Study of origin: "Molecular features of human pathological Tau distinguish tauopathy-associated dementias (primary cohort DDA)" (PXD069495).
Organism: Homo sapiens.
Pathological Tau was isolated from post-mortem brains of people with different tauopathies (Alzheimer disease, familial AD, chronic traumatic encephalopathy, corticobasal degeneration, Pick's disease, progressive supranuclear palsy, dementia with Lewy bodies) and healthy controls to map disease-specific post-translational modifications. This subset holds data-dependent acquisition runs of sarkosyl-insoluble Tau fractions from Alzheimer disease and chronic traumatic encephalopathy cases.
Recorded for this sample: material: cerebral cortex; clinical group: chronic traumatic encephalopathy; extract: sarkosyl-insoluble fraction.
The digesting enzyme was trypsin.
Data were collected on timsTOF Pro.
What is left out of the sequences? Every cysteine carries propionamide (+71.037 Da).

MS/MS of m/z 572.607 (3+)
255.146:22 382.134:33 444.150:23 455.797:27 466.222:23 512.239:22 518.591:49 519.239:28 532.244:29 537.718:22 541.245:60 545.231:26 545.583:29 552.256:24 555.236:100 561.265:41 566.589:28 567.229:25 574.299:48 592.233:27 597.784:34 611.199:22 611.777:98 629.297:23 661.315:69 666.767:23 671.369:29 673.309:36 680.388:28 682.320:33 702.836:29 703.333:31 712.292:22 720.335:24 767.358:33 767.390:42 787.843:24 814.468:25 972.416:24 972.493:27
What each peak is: 555.236 (b9^2) | 611.777 (b10^2) | 661.315 (b11^2) | 382.134 (b3) | 767.358 (b13-17^2) | 703.333 (b12-17^2) | 702.836 (b12-18^2) | 972.416 (b8)
Proposed sequence: DHEKDAFEHIVTQF (confidence 0.60)
Observed mass: 1714.799 Da